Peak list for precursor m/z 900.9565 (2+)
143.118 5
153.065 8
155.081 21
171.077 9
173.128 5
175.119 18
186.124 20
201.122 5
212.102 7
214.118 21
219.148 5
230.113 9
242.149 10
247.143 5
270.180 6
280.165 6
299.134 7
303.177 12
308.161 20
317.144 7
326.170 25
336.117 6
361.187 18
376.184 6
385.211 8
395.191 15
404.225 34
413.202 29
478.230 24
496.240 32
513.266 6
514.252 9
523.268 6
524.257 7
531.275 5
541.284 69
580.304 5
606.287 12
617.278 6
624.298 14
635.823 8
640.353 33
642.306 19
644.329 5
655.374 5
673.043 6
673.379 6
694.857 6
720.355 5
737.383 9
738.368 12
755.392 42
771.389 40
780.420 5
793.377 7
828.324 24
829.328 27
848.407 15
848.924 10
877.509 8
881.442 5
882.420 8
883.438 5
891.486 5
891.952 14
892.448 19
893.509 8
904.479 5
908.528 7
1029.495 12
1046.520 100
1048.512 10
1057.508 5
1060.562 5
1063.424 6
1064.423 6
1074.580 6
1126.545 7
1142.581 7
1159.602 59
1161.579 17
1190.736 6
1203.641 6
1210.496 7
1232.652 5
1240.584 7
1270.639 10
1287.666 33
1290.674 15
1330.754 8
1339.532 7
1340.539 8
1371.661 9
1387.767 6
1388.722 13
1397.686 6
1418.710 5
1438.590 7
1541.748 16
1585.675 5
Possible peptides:
  [-17.0265]-QTLSTQLFQMVHTQR, very high, 99%
Theoretical neutral mass: 1799.8989 Da
Precursor mass error: -0.2 ppm
Backbone bonds with an ion: 11 of 14
Protein match: Arfaptin-1 (ARFIP1, P53367)
Protein positions: 180-194
Protein's organism: Homo sapiens
Precursor neutral mass: 1799.898 Da
Assignments: internal LS-CO 173.128, y1 175.119, internal LS 201.122, internal TQ-H2O 212.102, internal TQ 230.113, internal QL 242.149, internal STQ-H2O 299.134, y2 303.177, b3-H2O 308.161, internal STQ 317.144, b3 326.170, a4 385.211, b4-H2O 395.191, y3 404.225, b4 413.202, b5-H2O 496.240, b5 514.252, y4-H2O 523.268, y4-NH3 524.257, y4 541.284, y9^2+ 580.304, b6-H2O 624.298, y10-NH3^2+ 635.823, y5 640.353, b6 642.306, y10^2+ 644.329, y11^2+ 694.857, b7-H2O 737.383, y12^2+ 738.368, b7 755.392, y6 771.389, y7-H2O 881.442, y7-NH3 882.420, precursor-H2O^2+ 891.952, precursor-NH3^2+ 892.448, y8-NH3 1029.495, y8 1046.520, y9-NH3 1142.581, y9 1159.602, y10-NH3 1270.639, y10 1287.666, y11 1388.722, b12 1397.686

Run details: The sample was obtained from Homo sapiens. Sample details: run type: fraction series; strain: Hep3B; material: cells; health: hepatocellular carcinoma; method: Q Exactive, data-dependent LC-MS/MS; fraction: fraction 18. The data were collected using HCD fragmentation.